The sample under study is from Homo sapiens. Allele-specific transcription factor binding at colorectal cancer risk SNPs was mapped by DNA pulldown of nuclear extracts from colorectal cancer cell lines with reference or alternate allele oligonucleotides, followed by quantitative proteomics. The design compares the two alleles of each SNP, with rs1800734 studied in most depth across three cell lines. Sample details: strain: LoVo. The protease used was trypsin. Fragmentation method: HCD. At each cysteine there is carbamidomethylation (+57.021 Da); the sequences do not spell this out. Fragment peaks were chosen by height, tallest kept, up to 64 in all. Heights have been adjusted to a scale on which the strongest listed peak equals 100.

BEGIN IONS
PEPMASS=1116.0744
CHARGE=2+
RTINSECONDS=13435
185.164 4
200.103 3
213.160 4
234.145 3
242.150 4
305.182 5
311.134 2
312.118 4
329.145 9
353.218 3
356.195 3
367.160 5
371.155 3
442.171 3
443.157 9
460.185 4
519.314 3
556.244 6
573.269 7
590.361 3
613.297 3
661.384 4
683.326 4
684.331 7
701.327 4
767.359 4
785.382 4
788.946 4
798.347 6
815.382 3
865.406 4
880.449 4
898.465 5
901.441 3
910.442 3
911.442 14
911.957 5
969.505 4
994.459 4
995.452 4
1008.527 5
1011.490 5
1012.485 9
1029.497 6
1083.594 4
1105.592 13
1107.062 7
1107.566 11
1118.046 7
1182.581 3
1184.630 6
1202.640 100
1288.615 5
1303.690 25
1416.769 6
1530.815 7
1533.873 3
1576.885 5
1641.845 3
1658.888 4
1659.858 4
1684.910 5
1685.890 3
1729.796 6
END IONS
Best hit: QAEMLQNLTPPPSYAATIASK
Confidence in the match: very high
Mods: none
Calculated mass: 2230.1304 Da
Mass error: +1.7 ppm
Share of listed intensity explained: 68%
From protein: Krueppel-like factor 5 (KLF5, Q13887)
Protein positions: 315-335
Organism: Homo sapiens
Measured neutral mass: 2230.134 Da
Order taken from the database: Q1-A2, P12-Y14, T17-I18, S20-K21
Interpreted peaks: 200.10 = b2; 234.15 = y2; 242.15 = int LQ; 305.18 = y3; 311.13 = b3-H2O; 312.12 = b3-NH3; 329.15 = b3; 356.20 = int LQN; 442.17 = b4-H2O; 443.16 = b4-NH3; 460.19 = b4; 519.31 = y5; 556.24 = b5-NH3; 573.27 = b5; 613.30 = int PPPSYA; 661.38 = y7; 701.33 = b6; 798.35 = b7-NH3; 910.44 = b8-H2O; 1008.53 = y10; 1011.49 = b9-H2O; 1012.49 = b9-NH3; 1029.50 = b9; 1105.59 = y11; 1107.06 = parent-H2O++; 1107.57 = parent-NH3++; 1184.63 = y12-H2O; 1202.64 = y12; 1303.69 = y13; 1416.77 = y14; 1530.82 = y15; 1641.85 = y16-NH3; 1658.89 = y16